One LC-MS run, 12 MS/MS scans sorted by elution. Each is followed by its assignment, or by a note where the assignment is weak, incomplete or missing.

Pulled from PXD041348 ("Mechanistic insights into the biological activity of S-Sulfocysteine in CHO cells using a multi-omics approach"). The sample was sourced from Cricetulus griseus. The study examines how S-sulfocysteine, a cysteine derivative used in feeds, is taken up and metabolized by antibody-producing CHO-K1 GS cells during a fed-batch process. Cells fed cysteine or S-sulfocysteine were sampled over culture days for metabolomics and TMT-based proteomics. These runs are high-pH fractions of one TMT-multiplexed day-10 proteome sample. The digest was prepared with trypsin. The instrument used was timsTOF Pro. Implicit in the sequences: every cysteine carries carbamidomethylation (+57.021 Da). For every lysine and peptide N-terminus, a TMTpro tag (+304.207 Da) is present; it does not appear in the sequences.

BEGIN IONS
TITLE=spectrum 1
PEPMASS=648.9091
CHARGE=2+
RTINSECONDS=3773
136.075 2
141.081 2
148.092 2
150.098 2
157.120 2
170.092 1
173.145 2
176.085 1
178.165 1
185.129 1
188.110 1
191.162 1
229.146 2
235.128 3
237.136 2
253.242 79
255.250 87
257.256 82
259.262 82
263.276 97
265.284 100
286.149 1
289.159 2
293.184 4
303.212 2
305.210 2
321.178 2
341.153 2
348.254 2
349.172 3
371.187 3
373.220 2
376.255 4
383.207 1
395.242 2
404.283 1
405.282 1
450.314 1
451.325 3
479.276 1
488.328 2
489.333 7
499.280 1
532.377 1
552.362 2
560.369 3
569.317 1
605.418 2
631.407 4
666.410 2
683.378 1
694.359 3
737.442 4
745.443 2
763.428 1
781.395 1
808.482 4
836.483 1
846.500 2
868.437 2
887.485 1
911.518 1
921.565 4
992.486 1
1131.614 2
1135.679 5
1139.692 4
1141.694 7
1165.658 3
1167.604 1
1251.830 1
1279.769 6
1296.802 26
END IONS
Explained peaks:
451.325: y1+
552.362: y2+
666.410: y3+
737.442: y4+
808.482: y5+
921.565: y6+
376.255: b1+
489.333: b2+
560.369: b3+
631.407: b4+
745.443: b5+
846.500: b6+
348.254: a1+
532.377: a3+
1296.802: parent+
Leading candidate: ALAANTK (fairly high, 90%)
Formula: C45[13C]14H103N11[15N]4O16
Monoisotopic mass: 1295.8058 Da
Mass error: -1.7 ppm
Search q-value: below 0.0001

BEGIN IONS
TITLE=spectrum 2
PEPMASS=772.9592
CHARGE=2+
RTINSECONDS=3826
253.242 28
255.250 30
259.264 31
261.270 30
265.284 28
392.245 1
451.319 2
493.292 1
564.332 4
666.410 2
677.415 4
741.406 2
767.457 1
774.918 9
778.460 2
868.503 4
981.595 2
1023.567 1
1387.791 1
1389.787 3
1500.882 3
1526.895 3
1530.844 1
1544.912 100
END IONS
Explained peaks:
451.319: y1+
666.410: y4+
767.457: y5+
868.503: y6+
981.595: y7+
392.245: b1+
493.292: b2+
564.332: b3+
677.415: b4+
778.460: b5+
1023.567: b8+
1544.912: parent+
Leading candidate: STAITTGSAK (fairly high, 90%)
Formula: C54[13C]14H119N13[15N]4O22
Monoisotopic mass: 1543.9067 Da
Mass error: -1.8 ppm
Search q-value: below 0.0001

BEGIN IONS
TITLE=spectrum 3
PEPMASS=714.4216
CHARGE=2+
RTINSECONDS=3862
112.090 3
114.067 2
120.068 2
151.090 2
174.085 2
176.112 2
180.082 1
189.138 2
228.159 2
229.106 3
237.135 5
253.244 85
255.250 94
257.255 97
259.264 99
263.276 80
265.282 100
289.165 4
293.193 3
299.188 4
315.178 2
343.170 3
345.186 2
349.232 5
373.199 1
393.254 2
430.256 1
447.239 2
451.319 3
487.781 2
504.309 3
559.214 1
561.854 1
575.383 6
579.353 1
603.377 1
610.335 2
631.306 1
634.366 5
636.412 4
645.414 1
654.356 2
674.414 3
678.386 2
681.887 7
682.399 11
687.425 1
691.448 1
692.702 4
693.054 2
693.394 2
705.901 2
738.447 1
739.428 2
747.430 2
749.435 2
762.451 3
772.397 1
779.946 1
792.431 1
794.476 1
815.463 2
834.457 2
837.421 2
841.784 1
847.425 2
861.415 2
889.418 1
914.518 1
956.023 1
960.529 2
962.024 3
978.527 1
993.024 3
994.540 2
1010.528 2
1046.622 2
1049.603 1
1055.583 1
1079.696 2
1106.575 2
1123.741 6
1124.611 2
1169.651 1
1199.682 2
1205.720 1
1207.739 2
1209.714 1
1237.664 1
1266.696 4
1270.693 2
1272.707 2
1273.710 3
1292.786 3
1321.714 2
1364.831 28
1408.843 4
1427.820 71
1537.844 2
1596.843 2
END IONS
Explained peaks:
451.319: y1+
636.412: y3+
794.476: y5+
1010.528: y7+
634.366: b3+
792.431: b5+
705.901: parent-NH3++
1427.820: parent+
Leading candidate: LTDSAGQK (fairly high, 85%)
Formula: C49[13C]14H108N12[15N]4O20
Monoisotopic mass: 1426.8277 Da
Mass error: +0.7 ppm
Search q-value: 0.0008

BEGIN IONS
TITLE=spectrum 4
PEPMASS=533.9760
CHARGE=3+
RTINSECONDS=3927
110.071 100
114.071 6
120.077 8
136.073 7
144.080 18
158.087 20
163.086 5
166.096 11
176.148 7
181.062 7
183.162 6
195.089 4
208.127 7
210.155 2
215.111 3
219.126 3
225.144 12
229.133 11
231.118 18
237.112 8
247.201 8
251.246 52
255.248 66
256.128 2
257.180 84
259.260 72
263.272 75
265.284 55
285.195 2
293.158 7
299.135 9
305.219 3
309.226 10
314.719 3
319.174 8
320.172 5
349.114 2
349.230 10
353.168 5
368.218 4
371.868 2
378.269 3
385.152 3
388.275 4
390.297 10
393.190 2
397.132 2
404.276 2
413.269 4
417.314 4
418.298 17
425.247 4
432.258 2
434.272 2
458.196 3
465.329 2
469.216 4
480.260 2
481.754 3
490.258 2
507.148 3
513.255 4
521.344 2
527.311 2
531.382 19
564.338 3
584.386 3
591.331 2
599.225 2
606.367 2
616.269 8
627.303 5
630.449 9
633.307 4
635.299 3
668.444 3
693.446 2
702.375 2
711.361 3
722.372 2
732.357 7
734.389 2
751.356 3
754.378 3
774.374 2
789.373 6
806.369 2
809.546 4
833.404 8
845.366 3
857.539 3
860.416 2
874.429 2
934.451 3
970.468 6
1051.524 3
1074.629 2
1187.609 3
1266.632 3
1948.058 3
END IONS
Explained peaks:
732.357: y6+
833.404: y7+
970.468: y8+
418.298: b1+
531.382: b2+
630.449: b3+
616.269: y5-NH3+
1051.524: y9-H2O+
110.071: imm H
Leading candidate: IIVHTVQSQDR (high, 98%)
Formula: C63[13C]7H119N19[15N]2O21
Monoisotopic mass: 1598.9065 Da
Mass error: -0.2 ppm
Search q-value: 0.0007

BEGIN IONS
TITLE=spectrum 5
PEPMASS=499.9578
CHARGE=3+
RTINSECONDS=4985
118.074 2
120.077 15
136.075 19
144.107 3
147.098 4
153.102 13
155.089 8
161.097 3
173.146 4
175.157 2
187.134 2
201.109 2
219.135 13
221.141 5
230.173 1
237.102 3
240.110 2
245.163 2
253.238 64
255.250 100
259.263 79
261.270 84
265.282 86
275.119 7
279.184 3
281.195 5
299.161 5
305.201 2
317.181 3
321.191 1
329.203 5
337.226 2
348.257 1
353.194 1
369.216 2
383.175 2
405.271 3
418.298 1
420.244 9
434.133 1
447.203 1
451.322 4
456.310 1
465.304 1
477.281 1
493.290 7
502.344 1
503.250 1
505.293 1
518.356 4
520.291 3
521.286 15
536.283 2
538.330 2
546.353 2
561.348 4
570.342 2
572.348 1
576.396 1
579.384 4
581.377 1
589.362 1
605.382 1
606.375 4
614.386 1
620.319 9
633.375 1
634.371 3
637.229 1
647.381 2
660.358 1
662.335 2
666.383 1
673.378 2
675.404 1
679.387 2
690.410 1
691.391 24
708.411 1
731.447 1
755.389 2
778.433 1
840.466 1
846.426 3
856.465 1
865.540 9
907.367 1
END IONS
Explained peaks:
451.322: y1+
579.384: y2+
420.244: b1+
521.286: b2+
634.371: b3+
691.391: b4+
673.378: b4-H2O+
493.290: a2+
606.375: a3+
Leading candidate: DTLGPMQK (fairly high, 90%)
Formula: C53[13C]14H114N12[15N]4O19S
Monoisotopic mass: 1496.8518 Da
Mass error: -0.1 ppm
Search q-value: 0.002

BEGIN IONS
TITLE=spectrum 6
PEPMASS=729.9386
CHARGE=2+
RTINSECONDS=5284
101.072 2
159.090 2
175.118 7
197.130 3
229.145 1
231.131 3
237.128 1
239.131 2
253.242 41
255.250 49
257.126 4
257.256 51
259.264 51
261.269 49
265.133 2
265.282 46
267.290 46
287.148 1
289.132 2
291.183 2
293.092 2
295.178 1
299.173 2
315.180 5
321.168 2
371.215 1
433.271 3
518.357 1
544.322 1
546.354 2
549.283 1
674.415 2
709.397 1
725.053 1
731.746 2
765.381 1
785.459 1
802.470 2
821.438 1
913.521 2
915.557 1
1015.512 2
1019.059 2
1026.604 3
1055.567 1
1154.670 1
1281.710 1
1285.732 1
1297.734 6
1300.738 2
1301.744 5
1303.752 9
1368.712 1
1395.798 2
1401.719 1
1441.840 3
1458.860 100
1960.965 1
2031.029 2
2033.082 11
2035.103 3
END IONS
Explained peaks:
175.118: y1+
544.322: y4+
785.459: y6+
913.521: y7+
1026.604: y8+
433.271: b1+
546.354: b2+
674.415: b3+
802.470: b4+
915.557: b5+
518.357: a2+
1458.860: parent+
101.072: imm Q
Leading candidate: QLQQLQQLR (fairly high, 90%)
Formula: C57[13C]7H112N18[15N]2O18
Monoisotopic mass: 1457.8639 Da
Mass error: -0.9 ppm
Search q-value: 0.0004

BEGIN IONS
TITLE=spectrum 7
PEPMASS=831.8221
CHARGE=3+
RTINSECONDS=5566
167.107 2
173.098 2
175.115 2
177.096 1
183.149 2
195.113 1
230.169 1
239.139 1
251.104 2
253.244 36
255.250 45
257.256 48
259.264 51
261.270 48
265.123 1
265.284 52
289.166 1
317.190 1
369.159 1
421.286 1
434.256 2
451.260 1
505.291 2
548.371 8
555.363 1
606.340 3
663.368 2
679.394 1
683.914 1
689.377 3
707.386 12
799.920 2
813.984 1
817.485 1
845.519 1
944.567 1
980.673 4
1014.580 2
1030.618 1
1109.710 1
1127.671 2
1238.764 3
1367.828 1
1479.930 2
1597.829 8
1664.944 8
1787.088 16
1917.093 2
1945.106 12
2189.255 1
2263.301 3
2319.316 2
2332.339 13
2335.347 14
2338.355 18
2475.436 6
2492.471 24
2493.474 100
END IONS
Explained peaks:
548.371: y2+
980.673: y3+
1109.710: y4+
555.363: y4++
1238.764: y5+
683.914: y6++
1479.930: y7+
845.519: y9++
1787.088: y10+
944.567: y11++
1030.618: y13++
434.256: b1+
505.291: b2+
606.340: b3+
707.386: b4+
1014.580: b7+
1127.671: b8+
689.377: b4-H2O+
679.394: a4+
2493.474: parent+
Leading candidate: EATTPPIIQEEKPK (fairly high, 90%)
Formula: C94[13C]21H192N20[15N]6O33
Monoisotopic mass: 2492.4672 Da
Mass error: -9.1 ppm
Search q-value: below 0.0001

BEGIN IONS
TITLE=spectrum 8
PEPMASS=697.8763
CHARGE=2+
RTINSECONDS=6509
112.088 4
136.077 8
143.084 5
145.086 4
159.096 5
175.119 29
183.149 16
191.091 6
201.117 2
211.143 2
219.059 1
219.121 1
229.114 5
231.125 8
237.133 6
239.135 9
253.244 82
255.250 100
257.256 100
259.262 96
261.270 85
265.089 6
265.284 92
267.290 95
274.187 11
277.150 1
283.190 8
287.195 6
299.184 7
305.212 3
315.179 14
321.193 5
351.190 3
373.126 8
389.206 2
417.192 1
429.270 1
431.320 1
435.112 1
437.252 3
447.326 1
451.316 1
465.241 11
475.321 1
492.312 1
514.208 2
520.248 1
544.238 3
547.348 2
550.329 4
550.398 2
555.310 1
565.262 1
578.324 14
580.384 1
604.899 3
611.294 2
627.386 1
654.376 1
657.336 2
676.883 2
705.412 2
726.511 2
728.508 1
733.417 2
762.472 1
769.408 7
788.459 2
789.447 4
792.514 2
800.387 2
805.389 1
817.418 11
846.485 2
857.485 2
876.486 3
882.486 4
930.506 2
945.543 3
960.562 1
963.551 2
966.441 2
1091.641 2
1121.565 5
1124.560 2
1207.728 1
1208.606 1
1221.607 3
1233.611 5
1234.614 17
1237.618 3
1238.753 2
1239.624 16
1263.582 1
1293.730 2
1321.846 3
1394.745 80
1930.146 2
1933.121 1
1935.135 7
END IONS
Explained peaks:
175.119: y1+
274.187: y2+
389.206: y3+
520.248: y4+
817.418: y7+
930.506: y8+
465.241: b1+
578.324: b2+
788.459: b4+
1121.565: b7+
800.387: y7-NH3+
857.485: b5-H2O+
437.252: a1+
550.329: a2+
1394.745: parent+
305.212: tag ion
Leading candidate: CLPLSMDVR (fairly high, 90%)
Formula: C53[13C]7H104N14[15N]2O17S2
Monoisotopic mass: 1393.7382 Da
Mass error: -0.1 ppm
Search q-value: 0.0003

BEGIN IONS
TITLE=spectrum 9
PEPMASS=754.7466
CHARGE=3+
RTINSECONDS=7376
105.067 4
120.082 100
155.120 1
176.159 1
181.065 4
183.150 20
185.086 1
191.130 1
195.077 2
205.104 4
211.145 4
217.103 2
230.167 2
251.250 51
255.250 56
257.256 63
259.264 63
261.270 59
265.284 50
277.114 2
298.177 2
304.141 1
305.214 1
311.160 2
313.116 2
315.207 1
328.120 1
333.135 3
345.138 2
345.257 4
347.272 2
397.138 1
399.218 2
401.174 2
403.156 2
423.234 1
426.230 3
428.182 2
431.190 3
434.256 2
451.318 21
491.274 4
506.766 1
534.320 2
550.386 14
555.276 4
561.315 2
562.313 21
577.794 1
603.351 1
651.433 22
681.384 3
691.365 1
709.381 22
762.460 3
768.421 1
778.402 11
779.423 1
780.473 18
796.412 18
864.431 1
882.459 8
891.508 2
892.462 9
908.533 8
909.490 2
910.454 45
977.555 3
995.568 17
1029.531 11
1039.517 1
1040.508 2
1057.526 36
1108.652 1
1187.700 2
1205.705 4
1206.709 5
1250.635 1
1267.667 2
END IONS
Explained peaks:
451.318: y1+
550.386: y2+
651.433: y3+
780.473: y4+
908.533: y5+
995.568: y6+
1108.652: y7+
1205.705: y8+
603.351: y8++
434.256: b1+
491.274: b2+
562.313: b3+
709.381: b4+
796.412: b5+
910.454: b6+
1057.526: b7+
1267.667: b9+
762.460: y4-H2O+
891.508: y5-NH3+
977.555: y6-H2O+
1187.700: y8-H2O+
768.421: y11-H2O++
691.365: b4-H2O+
778.402: b5-H2O+
1039.517: b7-H2O+
1040.508: b7-NH3+
1250.635: b9-NH3+
534.320: a3+
681.384: a4+
882.459: a6+
1029.531: a7+
183.150: PI-CO internal
211.145: PI internal
298.177: PIS internal
345.138: SQE internal
426.230: PISQ internal
555.276: PISQE internal
120.082: imm F
305.214: tag ion
1206.709: y8+ iso1
Leading candidate: EGAFSNFPISQETVK (high, 99%)
Formula: C90[13C]14H162N20[15N]4O31
Monoisotopic mass: 2261.2189 Da
Mass error: -0.4 ppm
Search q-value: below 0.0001

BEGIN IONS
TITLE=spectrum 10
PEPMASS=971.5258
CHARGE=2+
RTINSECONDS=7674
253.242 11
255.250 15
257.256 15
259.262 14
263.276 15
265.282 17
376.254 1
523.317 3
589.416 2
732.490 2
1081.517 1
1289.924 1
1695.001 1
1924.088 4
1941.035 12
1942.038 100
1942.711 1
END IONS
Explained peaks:
732.490: y4+
376.254: b1+
523.317: b2+
1081.517: b6+
1942.038: parent+
Leading candidate: AFPCWDEPAIK (fairly high, 90%)
Formula: C78[13C]14H138N16[15N]4O23S
Monoisotopic mass: 1941.0316 Da
Mass error: +2.8 ppm
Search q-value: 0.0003

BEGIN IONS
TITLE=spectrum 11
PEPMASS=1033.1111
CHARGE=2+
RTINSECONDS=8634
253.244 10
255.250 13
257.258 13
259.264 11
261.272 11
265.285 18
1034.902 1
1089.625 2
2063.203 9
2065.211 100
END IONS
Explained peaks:
2065.211: parent+
Leading candidate: QGAETVQALLEVAK (low, 60%)

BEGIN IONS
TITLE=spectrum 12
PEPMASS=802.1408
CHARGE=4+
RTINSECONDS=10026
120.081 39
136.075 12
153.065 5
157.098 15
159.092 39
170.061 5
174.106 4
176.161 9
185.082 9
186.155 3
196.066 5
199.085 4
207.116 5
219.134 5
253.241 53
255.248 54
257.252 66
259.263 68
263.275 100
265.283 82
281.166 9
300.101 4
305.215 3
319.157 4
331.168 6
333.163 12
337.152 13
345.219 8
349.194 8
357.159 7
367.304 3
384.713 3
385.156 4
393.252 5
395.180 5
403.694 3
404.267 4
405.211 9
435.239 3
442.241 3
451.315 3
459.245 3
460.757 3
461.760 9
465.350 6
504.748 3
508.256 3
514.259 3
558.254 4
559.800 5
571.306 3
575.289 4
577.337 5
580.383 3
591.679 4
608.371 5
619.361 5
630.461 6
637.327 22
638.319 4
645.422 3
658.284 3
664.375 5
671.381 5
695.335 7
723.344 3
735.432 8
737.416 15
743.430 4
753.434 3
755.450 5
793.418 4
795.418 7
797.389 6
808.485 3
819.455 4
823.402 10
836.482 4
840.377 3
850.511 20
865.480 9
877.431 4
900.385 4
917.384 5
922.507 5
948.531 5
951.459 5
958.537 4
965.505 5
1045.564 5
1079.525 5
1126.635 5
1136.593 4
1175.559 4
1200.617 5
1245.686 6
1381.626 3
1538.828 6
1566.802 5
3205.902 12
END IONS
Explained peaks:
451.315: y1+
753.434: y4+
965.505: y6+
637.327: b3+
823.402: b4+
951.459: b5+
1079.525: b7+
735.432: y4-H2O+
1175.559: b8-NH3+
159.092: imm W
Leading candidate: MSNWQGAIDSCLEALEMDPSNTK (fairly high, 90%)
Formula: C123[13C]14H219N31[15N]4O46S3
Monoisotopic mass: 3204.5387 Da
Mass error: -1.4 ppm
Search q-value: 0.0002